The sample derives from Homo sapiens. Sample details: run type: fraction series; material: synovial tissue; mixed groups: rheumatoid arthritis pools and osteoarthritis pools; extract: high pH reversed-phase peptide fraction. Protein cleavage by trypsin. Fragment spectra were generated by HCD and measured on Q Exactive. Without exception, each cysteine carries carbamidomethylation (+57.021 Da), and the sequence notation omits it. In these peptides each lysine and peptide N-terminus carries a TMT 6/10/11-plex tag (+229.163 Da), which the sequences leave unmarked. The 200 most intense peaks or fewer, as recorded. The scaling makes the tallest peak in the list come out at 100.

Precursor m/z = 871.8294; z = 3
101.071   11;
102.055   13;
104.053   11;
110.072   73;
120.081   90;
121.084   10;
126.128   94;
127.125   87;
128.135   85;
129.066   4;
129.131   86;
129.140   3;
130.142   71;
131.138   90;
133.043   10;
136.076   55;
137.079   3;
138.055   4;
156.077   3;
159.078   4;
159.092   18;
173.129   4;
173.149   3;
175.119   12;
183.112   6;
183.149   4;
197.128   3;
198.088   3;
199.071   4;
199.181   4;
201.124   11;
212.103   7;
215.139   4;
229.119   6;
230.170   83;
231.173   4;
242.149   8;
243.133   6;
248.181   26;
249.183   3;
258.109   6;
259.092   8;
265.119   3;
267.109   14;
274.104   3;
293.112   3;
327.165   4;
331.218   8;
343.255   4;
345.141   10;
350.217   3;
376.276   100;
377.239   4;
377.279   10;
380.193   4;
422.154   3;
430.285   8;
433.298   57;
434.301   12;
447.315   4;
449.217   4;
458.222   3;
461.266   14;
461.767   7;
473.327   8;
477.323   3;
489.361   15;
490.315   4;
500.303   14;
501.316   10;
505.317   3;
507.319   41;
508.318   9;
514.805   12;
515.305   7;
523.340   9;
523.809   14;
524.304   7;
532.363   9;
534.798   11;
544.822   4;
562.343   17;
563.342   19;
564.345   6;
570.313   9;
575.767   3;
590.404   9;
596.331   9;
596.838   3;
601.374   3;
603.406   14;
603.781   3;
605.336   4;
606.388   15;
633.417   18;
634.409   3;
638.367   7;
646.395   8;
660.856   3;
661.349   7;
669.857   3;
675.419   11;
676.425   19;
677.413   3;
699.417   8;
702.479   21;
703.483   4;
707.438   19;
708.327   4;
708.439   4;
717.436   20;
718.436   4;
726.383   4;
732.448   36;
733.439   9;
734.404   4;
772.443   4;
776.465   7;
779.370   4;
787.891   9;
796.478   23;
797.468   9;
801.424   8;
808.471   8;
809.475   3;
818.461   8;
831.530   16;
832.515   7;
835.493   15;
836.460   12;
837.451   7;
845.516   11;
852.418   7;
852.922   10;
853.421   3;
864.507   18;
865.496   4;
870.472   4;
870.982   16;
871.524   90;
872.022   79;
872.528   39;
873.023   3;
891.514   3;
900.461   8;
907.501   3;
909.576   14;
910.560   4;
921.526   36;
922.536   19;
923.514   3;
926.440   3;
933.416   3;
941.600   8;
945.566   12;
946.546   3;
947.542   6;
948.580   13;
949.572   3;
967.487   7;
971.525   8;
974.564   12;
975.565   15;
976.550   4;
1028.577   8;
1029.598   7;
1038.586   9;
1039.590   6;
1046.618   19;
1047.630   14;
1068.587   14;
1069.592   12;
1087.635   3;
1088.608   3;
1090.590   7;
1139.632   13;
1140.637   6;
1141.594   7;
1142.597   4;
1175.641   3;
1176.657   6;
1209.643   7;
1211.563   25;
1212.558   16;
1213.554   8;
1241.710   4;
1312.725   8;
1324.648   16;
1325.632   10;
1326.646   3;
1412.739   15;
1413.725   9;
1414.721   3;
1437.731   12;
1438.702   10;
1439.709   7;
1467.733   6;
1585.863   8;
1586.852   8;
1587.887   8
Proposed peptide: FILVENTYEEVVLQTVMK (99%)
Modified residues: only the fixed ones
Precursor error: +4.7 ppm
Share of listed intensity explained: 41%
Cleavages seen: 12 of 17
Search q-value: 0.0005
From protein: Protein Niban 2 (NIBAN2, Q96TA1)
Position in protein: 530-547
Organism: Homo sapiens
Precursor neutral mass: 2612.466 Da
Residues the ladder does not order: Y8-V12
Assigned peaks: 376.276 (y1); 507.319 (y2); 606.388 (y3); 707.438 (y4); 835.493 (y5); 948.580 (y6); 377.239 (b1); 603.406 (b3); 702.479 (b4); 831.530 (b5); 945.566 (b6); 1046.618 (b7); 818.461 (y5-NH3); 1029.598 (b7-NH3); 345.141 (int ENT); 101.071 (immonium Q); 102.055 (immonium E); 104.053 (immonium M); 120.081 (immonium F); 136.076 (immonium Y); 230.170 (whole tag); 126.128 (tag reporter); 127.125 (tag reporter); 128.135 (tag reporter); 129.131 (tag reporter); 129.140 (tag reporter); 130.142 (tag reporter); 131.138 (tag reporter); 121.084 (immonium F iso1); 137.079 (immonium Y iso1); 231.173 (whole tag iso1); 377.279 (y1 iso1); 508.318 (y2 iso1); 703.483 (b4 iso1); 708.439 (y4 iso1); 1047.630 (b7 iso1)